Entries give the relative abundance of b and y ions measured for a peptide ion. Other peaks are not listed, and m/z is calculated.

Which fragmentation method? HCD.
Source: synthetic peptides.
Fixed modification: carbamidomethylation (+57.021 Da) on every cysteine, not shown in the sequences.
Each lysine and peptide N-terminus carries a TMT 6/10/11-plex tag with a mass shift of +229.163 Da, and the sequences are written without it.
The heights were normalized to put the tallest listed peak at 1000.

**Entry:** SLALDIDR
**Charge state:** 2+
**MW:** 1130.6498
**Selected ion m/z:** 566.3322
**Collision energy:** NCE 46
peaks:
• 175.119 → 1000 [y1]
• 290.146 → 60 [y2]
• 317.202 → 250 [b1]
• 403.230 → 310 [y3]
• 430.286 → 230 [b2]
• 501.323 → 330 [b3]
• 518.257 → 30 [y4]
• 614.407 → 80 [b4]
• 631.341 → 20 [y5]
• 702.378 → 30 [y6]
• 729.434 → 280 [b5]
• 815.462 → 20 [y7]

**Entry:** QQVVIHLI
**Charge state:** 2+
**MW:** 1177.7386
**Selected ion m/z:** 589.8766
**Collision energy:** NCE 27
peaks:
• 132.102 → 10 [y1]
• 245.186 → 40 [y2]
• 382.245 → 140 [y3]
• 467.787 → 1000 [b6++]
• 495.329 → 30 [y4]
• 524.329 → 620 [b7++]
• 585.356 → 40 [b3]
• 594.397 → 10 [y5]
• 684.424 → 140 [b4]
• 797.508 → 370 [b5]
• 934.567 → 40 [b6]

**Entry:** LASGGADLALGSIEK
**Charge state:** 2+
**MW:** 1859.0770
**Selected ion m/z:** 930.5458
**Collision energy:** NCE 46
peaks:
• 343.254 → 1000 [b1]
• 376.276 → 430 [y1]
• 414.291 → 470 [b2]
• 501.323 → 190 [b3]
• 505.318 → 180 [y2]
• 558.345 → 110 [b4]
• 615.366 → 170 [b5]
• 618.402 → 50 [y3]
• 686.403 → 90 [b6]
• 705.434 → 40 [y4]
• 762.456 → 70 [y5]
• 801.430 → 740 [b7]
• 875.540 → 40 [y6]
• 914.514 → 150 [b8]
• 946.577 → 20 [y7]
• 985.552 → 100 [b9]
• 1059.661 → 10 [y8]
• 1098.636 → 20 [b10]
• 1155.657 → 10 [b11]

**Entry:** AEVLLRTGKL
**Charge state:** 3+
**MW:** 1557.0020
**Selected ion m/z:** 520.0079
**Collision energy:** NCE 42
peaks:
• 132.102 → 30 [y1]
• 301.207 → 210 [b1]
• 430.250 → 780 [b2]
• 456.297 → 150 [b6++]
• 458.811 → 40 [y6++]
• 489.360 → 120 [y2]
• 515.353 → 60 [y7++]
• 529.318 → 1000 [b3]
• 535.332 → 40 [b8++]
• 546.381 → 380 [y3]
• 564.887 → 200 [y8++]
• 629.408 → 150 [y9++]
• 642.402 → 740 [b4]
• 647.429 → 540 [y4]
• 755.486 → 120 [b5]
• 803.530 → 30 [y5]
• 1029.698 → 10 [y7]
• 1069.657 → 20 [b8]

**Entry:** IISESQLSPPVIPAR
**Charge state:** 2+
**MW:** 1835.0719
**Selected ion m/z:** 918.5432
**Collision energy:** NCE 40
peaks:
• 175.119 → 410 [y1]
• 246.156 → 20 [y2]
• 343.209 → 440 [y3]
• 343.254 → 1000 [b1]
• 456.338 → 350 [b2]
• 543.370 → 230 [b3]
• 555.361 → 20 [y5]
• 652.414 → 100 [y6]
• 672.413 → 310 [b4]
• 749.467 → 500 [y7]
• 759.445 → 230 [b5]
• 836.499 → 220 [y8]
• 887.504 → 450 [b6]
• 949.583 → 140 [y9]
• 1000.588 → 230 [b7]
• 1077.641 → 70 [y10]
• 1087.620 → 250 [b8]
• 1164.674 → 280 [y11]
• 1293.716 → 80 [y12]
• 1380.748 → 250 [y13]
• 1493.832 → 200 [y14]

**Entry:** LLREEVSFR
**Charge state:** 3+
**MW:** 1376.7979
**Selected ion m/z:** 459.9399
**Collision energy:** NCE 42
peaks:
• 175.119 → 1000 [y1]
• 306.723 → 180 [b3++]
• 322.187 → 213 [y2]
• 343.254 → 935 [b1]
• 371.245 → 115 [b4++]
• 409.219 → 688 [y3]
• 435.766 → 771 [b5++]
• 456.338 → 508 [b2]
• 461.741 → 33 [y7++]
• 485.300 → 131 [b6++]
• 508.288 → 508 [y4]
• 518.283 → 148 [y8++]
• 528.816 → 246 [b7++]
• 602.350 → 115 [b8++]
• 637.330 → 312 [y5]
• 766.373 → 295 [y6]
• 870.525 → 49 [b5]

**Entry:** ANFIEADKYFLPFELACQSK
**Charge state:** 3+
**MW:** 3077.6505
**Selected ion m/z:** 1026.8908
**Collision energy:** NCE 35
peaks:
• 301.207 → 150 [b1]
• 376.202 → 10 [y4++]
• 376.276 → 240 [y1]
• 415.250 → 170 [b2]
• 463.308 → 250 [y2]
• 562.319 → 220 [b3]
• 591.366 → 170 [y3]
• 654.845 → 40 [y9++]
• 674.387 → 290 [b8++]
• 675.403 → 200 [b4]
• 711.387 → 10 [y10++]
• 751.397 → 360 [y4]
• 755.919 → 460 [b9++]
• 804.445 → 220 [b5]
• 822.434 → 330 [y5]
• 829.453 → 870 [b10++]
• 875.482 → 80 [b6]
• 885.995 → 730 [b11++]
• 934.522 → 40 [b12++]
• 935.518 → 240 [y6]
• 990.509 → 470 [b7]
• 1008.056 → 70 [b13++]
• 1045.081 → 210 [y13++]
• 1064.561 → 160 [y7]
• 1072.577 → 180 [b14++]
• 1102.595 → 30 [y14++]
• 1129.119 → 80 [b15++]
• 1138.114 → 60 [y15++]
• 1164.638 → 50 [b16++]
• 1202.635 → 40 [y16++]
• 1211.629 → 120 [y8]
• 1244.653 → 20 [b17++]
• 1259.177 → 30 [y17++]
• 1308.682 → 1000 [y9]
• 1332.711 → 20 [y18++]
• 1347.767 → 50 [b8]
• 1389.733 → 40 [y19++]
• 1421.766 → 170 [y10]
• 1510.831 → 60 [b9]
• 1568.834 → 90 [y11]
• 1657.899 → 80 [b10]
• 1731.898 → 40 [y12]
• 1770.983 → 90 [b11]

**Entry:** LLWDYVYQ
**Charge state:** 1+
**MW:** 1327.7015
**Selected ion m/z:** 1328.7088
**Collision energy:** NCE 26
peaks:
• 310.140 → 10 [y2]
• 343.254 → 80 [b1]
• 456.338 → 180 [b2]
• 642.418 → 150 [b3]
• 757.445 → 620 [b4]
• 873.378 → 20 [y6]
• 920.508 → 550 [b5]
• 986.462 → 20 [y7]
• 1019.576 → 1000 [b6]
• 1182.640 → 550 [b7]

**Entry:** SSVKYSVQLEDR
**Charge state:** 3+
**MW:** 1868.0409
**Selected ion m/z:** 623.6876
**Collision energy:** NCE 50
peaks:
• 175.119 → 1000 [y1]
• 290.146 → 360 [y2]
• 317.202 → 240 [b1]
• 404.234 → 430 [b2]
• 419.188 → 40 [y3]
• 430.784 → 290 [b4++]
• 503.303 → 240 [b3]
• 512.316 → 150 [b5++]
• 532.273 → 70 [y4]
• 555.832 → 260 [b6++]
• 605.366 → 30 [b7++]
• 660.331 → 40 [y5]
• 669.395 → 20 [b8++]
• 759.400 → 40 [y6]
• 846.432 → 80 [y7]
• 860.561 → 20 [b4]
• 1009.495 → 70 [y8]

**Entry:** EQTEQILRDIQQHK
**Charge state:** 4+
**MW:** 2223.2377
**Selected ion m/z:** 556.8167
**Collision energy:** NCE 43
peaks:
• 257.171 → 280 [y2++]
• 359.213 → 280 [b1]
• 376.276 → 1000 [y1]
• 385.226 → 40 [y7+++]
• 441.772 → 20 [y5++]
• 487.271 → 300 [b2]
• 499.285 → 20 [y6++]
• 513.335 → 370 [y2]
• 577.336 → 20 [y7++]
• 588.319 → 190 [b3]
• 614.348 → 60 [b8++]
• 633.878 → 70 [y8++]
• 641.393 → 50 [y3]
• 671.862 → 560 [b9++]
• 690.420 → 60 [y9++]
• 717.362 → 170 [b4]
• 728.404 → 100 [b10++]
• 754.449 → 40 [y10++]
• 769.452 → 20 [y4]
• 792.433 → 130 [b11++]
• 818.970 → 10 [y11++]
• 845.420 → 110 [b5]
• 856.462 → 50 [b12++]
• 869.494 → 20 [y12++]
• 958.504 → 30 [b6]
• 997.563 → 10 [y6]
• 1071.588 → 20 [b7]

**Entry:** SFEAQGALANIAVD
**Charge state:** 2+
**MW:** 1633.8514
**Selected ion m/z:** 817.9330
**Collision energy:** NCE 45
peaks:
• 134.045 → 30 [y1]
• 233.113 → 30 [y2]
• 317.202 → 170 [b1]
• 464.271 → 260 [b2]
• 593.313 → 830 [b3]
• 664.350 → 580 [b4]
• 792.409 → 370 [b5]
• 849.430 → 870 [b6]
• 920.468 → 1000 [b7]
• 1033.552 → 120 [b8]
• 1104.589 → 60 [b9]
• 1218.632 → 40 [b10]

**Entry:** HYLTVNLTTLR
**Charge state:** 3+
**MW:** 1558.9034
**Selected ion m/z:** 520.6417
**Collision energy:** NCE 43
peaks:
• 175.119 → 250 [y1]
• 184.118 → 50 [b1++]
• 265.650 → 110 [b2++]
• 288.203 → 60 [y2]
• 322.192 → 50 [b3++]
• 367.229 → 1000 [b1]
• 372.716 → 50 [b4++]
• 389.251 → 100 [y3]
• 490.298 → 250 [y4]
• 530.292 → 660 [b2]
• 603.382 → 150 [y5]
• 643.377 → 180 [b3]
• 717.425 → 300 [y6]
• 744.424 → 90 [b4]
• 816.494 → 70 [y7]
• 843.493 → 10 [b5]
• 917.541 → 60 [y8]
• 957.536 → 10 [b6]
• 1030.625 → 10 [y9]

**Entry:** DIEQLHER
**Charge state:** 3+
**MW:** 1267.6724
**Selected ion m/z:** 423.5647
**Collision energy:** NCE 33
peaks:
• 175.119 → 410 [y1]
• 221.114 → 630 [y3++]
• 277.656 → 130 [y4++]
• 304.162 → 400 [y2]
• 341.685 → 20 [y5++]
• 345.197 → 390 [b1]
• 441.220 → 1000 [y3]
• 458.281 → 690 [b2]
• 462.749 → 20 [y7++]
• 483.266 → 20 [b6++]
• 547.788 → 20 [b7++]
• 554.305 → 340 [y4]
• 587.324 → 650 [b3]
• 682.363 → 80 [y5]
• 715.382 → 320 [b4]
• 811.406 → 30 [y6]
• 828.466 → 60 [b5]